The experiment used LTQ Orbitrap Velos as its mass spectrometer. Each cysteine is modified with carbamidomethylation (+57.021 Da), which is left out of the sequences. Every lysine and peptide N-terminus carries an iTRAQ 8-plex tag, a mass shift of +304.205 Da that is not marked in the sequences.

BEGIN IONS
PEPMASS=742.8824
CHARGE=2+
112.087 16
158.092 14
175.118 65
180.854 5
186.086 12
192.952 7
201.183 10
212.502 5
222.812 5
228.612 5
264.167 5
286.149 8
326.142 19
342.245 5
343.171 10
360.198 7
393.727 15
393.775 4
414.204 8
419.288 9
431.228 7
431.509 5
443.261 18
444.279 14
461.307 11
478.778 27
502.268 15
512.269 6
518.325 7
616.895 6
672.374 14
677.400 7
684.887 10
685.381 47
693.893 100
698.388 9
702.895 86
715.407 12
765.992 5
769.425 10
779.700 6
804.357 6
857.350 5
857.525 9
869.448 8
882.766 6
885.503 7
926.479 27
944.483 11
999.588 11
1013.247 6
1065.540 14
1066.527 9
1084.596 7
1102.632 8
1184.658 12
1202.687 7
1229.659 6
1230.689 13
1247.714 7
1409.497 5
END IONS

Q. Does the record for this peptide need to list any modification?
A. Yes, it carries phosphorylation on S4.

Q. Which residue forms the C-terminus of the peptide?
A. That is arginine (R).

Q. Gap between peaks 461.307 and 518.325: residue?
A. The distance between the peaks is 57.018, which fits the residue mass of glycine (G), 57.021.

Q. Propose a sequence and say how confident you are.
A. RGQS(+79.97)AVAAGQR
Certainty: 99%

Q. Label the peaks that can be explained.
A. 693.893 [precursor-H3PO4++]; 175.118 [y1+]; 926.479 [y10-H3PO4+]; 478.778 [b7-H3PO4++]; 443.261 [b6-H3PO4++]; 112.087 [immonium R-NH3]; 393.727 [b5-H3PO4++]; 502.268 [y5+]; 158.092 [y1-NH3+]; 672.374 [y7+]; 715.407 [b4-H3PO4+]; 186.086 [internal GQ]; 461.307 [b1+]; 343.171 [y3-NH3+]; 286.149 [y2-NH3+]; 869.448 [y9-H3PO4+]; 414.204 [y4-NH3+]; 1084.596 [b9-H3PO4+]; 885.503 [b6-H3PO4+]; 360.198 [y3+]; 431.228 [y4+]; 518.325 [b2+]

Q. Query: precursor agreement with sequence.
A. We calculate m/z 742.8854, so the error is -4.1 ppm.